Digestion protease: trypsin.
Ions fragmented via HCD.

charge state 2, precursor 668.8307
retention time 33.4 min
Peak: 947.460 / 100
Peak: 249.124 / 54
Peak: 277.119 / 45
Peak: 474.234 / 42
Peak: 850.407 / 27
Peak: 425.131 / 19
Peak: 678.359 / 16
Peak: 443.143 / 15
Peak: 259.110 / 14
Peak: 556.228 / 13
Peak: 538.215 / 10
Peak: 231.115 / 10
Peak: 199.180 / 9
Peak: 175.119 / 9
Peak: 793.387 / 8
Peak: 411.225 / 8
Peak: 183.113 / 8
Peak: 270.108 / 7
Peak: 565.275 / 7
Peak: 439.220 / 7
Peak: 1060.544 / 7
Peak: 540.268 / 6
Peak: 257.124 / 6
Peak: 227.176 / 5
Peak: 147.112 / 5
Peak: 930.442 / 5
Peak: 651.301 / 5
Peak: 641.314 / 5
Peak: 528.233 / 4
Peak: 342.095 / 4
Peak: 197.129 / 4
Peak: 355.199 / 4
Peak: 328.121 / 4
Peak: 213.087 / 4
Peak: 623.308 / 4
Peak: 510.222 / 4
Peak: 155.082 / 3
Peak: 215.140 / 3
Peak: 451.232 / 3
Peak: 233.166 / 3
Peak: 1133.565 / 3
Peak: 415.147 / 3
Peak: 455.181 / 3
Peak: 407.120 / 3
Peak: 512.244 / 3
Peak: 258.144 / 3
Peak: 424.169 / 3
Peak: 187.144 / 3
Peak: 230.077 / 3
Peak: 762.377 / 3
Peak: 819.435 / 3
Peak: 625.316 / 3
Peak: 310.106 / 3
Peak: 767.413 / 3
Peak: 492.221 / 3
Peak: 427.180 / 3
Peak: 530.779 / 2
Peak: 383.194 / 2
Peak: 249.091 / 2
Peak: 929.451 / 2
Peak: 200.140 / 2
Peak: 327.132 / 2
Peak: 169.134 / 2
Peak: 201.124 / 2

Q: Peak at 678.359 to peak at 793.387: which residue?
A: Subtraction gives 115.028, which matches the residue mass of aspartate (D) (115.027).

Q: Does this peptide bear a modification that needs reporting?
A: None.

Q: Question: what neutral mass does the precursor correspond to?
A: 1335.647 Da, found by subtracting 1.00728 from the m/z and multiplying the difference by 2.

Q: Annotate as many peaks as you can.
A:
ion	m/z
y1	175.119
y3	451.232
y4	565.275
y5	678.359
y6	793.387
y7	850.407
y8	947.460
y8++	474.234
y9	1060.544
y9++	530.779
b2	277.119
y8-H2O	929.451
y8-NH3	930.442
b2-H2O	259.110
a2	249.124
internal PG	155.082
internal PGD	270.108
internal LPGD	383.194

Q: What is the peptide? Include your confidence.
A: EFLPGDINFER [99%]

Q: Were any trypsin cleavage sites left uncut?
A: Count: 0.